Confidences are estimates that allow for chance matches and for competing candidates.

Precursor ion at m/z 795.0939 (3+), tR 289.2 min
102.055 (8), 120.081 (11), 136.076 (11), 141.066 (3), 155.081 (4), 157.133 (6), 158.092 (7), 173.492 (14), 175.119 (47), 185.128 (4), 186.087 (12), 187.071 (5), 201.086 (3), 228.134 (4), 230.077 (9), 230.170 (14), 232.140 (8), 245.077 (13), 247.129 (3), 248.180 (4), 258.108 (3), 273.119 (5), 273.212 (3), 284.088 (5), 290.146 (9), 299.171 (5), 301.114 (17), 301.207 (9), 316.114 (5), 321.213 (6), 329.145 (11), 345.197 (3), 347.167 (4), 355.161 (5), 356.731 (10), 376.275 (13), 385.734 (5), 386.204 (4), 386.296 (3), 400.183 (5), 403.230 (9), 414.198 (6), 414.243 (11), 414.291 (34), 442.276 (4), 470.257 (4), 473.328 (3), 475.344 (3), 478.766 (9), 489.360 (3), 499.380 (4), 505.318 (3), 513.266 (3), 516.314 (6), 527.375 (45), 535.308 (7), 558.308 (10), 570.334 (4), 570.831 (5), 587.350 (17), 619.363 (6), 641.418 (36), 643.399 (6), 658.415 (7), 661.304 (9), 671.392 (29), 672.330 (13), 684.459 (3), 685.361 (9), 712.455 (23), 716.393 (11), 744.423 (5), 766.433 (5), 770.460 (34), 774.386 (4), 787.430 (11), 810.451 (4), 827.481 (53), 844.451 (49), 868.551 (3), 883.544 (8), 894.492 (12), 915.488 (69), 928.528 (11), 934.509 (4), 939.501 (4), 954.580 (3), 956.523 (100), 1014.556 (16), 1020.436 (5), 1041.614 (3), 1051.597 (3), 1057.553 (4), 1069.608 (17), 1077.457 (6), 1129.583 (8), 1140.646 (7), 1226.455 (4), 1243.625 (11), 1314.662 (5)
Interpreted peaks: y1 175.12, y2 290.15, y3 403.23, y4 516.31, y5 587.35, y6 716.39, y7 787.43, y8 844.45, y9 915.49, y10 1014.56, y11 1129.58, y12 1243.63, y13 1314.66, b1 301.21, b2 414.29, b3 527.38, b4 641.42, b5 712.46, b6 827.48, b7 956.52, b8 1069.61, b9 1140.65, y1-NH3 158.09, y2-NH3 273.12, y3-NH3 386.20, b6-NH3 810.45, b7-NH3 939.50, b8-H2O 1051.60, a1 273.21, a2 386.30, a3 499.38, a5 684.46, a7 928.53, a8 1041.61, internal LA-CO 157.13, internal LA 185.13, internal NA 186.09, internal AD 187.07, internal AE 201.09, internal IN 228.13, internal ND 230.08, internal DE 245.08, internal GAE 258.11, internal INA 299.17, internal NAD 301.11, internal ADE 316.11, internal NDV 329.15, internal ANDV 400.18, internal INAD 414.20, E immonium 102.06, tag ion 230.17
Peptide candidates:
  (tmt)-ALINADELANDVAGAEALLDR	very high, 99%
PTMs: a TMT 6/10/11-plex tag on the N-terminus; Elemental formula: C99[13C]4H172N27[15N]O36; Calculated monoisotopic mass: 2382.2594 Da; Backbone bonds with an ion: 20 of 20; Protein: Spectrin alpha chain, non-erythrocytic 1 (SPTAN1, A0A0B8RZ36); Residues: 382-402; Species: Sus scrofa; Order not shown by the fragments: none

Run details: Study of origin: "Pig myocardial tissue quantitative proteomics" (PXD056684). Biological source: Sus scrofa domesticus. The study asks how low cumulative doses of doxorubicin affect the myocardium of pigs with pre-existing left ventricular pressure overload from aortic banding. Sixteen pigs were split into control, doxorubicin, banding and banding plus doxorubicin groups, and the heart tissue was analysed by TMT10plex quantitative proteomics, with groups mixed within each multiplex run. The protease here was trypsin. Spectra were recorded on Orbitrap Fusion using HCD fragmentation.